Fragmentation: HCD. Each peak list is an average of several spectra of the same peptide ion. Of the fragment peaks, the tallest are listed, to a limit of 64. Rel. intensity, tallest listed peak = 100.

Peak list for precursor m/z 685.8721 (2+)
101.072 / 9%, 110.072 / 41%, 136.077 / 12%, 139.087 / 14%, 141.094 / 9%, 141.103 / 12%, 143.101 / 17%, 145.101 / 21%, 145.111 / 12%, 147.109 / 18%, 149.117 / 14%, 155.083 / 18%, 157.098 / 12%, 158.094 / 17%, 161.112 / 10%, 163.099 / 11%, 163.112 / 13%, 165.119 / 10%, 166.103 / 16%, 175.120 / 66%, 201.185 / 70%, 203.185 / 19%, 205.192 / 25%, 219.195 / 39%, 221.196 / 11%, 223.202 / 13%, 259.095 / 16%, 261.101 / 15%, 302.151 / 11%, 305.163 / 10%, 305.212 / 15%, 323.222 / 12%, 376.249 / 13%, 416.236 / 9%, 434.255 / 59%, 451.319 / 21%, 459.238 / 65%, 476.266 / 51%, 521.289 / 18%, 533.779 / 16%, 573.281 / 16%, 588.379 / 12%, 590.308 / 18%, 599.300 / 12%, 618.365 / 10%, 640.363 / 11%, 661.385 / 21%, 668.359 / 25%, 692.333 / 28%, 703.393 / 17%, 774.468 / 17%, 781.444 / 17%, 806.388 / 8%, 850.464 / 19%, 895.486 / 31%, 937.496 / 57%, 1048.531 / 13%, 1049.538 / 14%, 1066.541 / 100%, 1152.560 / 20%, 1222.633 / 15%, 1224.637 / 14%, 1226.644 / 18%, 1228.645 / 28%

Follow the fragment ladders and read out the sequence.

Neutral precursor mass: 1369.730 Da, from m/z 685.8721 at charge 2+.

Reading the y ions from the C-terminus, with water plus a proton (19.018) as the start:
y1 175.120: +156.102 = R
y 476.266: +301.146 = a gap of unknown composition
y 590.308: +114.042 = N
y 703.393: +113.085 = L/I
y 850.464: +147.071 = F
y 937.496: +87.032 = S
From the final y ion to the full peptide (MH+): 433.24 = E with the terminal +304.21

b series, reading in from the N-terminus, initial value a proton (1.007):
b1 434.255: +433.248 = E with the terminal +304.21
b2 521.289: +87.034 = S
b3 668.359: +147.070 = F
b4 781.444: +113.085 = L/I
b5 895.486: +114.042 = N

Putting the steps together: (itraq8)-ESFLN<301.146>R. This is not a full sequence. L = Leu or Ile.

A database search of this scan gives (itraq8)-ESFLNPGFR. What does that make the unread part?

The gap of 301.146 is PGF, calculated 301.143.
Total: 1369.730 Da calculated, 1369.730 Da from the precursor.

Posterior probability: 0.99
Peak labels:
y(1)-NH3 158.094
y(1) 175.120
int. PGF 302.151
y(2)-NH3 305.163
intact tag 305.212
b(1) 434.255
y(4)-NH3 459.238
y(4) 476.266
b(2) 521.289
y(5)-NH3 573.281
y(5) 590.308
a(3) 640.363
b(3) 668.359
y(6) 703.393
b(4) 781.444
y(7) 850.464
b(5) 895.486
y(8) 937.496